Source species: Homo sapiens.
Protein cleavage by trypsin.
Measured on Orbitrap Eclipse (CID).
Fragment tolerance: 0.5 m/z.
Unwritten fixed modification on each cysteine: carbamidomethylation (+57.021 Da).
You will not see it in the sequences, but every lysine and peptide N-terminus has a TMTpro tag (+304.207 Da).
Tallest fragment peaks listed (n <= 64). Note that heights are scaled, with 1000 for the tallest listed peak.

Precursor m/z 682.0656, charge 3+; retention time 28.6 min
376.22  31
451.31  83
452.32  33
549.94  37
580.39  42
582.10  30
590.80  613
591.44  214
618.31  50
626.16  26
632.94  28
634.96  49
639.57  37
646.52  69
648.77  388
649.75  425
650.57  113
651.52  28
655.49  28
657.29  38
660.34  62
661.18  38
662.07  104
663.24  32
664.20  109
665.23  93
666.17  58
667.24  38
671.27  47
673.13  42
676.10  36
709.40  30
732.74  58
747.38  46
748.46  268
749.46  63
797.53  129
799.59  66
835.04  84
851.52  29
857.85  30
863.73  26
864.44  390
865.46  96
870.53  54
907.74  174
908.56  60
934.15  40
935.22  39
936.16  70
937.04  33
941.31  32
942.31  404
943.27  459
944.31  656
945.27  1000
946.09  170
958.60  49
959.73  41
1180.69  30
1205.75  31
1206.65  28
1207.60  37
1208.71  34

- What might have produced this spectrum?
    AASQSDKPAEK | 99%

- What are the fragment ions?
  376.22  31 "b1"
451.31  83 "y1"
452.32  33 "y1 M+1"
549.94  37 "unknown"
580.39  42 "y2"
582.10  30 "unknown"
590.80  613 "y5++"
591.44  214 "unknown"
618.31  50 "unknown"
626.16  26 "unknown"
632.94  28 "unknown"
634.96  49 "unknown"
639.57  37 "unknown"
646.52  69 "unknown"
648.77  388 "b7++ or y6++"
649.75  425 "unknown"
650.57  113 "unknown"
651.52  28 "unknown"
655.49  28 "unknown"
657.29  38 "unknown"
660.34  62 "unknown"
661.18  38 "unknown"
662.07  104 "unknown"
663.24  32 "unknown"
664.20  109 "unknown"
665.23  93 "unknown"
666.17  58 "unknown"
667.24  38 "unknown"
671.27  47 "unknown"
673.13  42 "unknown"
676.10  36 "unknown"
709.40  30 "unknown"
732.74  58 "unknown"
747.38  46 "unknown"
748.46  268 "y4"
749.46  63 "unknown"
797.53  129 "b10++"
799.59  66 "y9++"
835.04  84 "y10++"
851.52  29 "unknown"
857.85  30 "unknown"
863.73  26 "unknown"
864.44  390 "b6"
865.46  96 "b6 M+1"
870.53  54 "unknown"
907.74  174 "unknown"
908.56  60 "unknown"
934.15  40 "unknown"
935.22  39 "unknown"
936.16  70 "unknown"
937.04  33 "unknown"
941.31  32 "unknown"
942.31  404 "unknown"
943.27  459 "unknown"
944.31  656 "unknown"
945.27  1000 "unknown"
946.09  170 "unknown"
958.60  49 "unknown"
959.73  41 "unknown"
1180.69  30 "y5"
1205.75  31 "unknown"
1206.65  28 "unknown"
1207.60  37 "unknown"
1208.71  34 "unknown"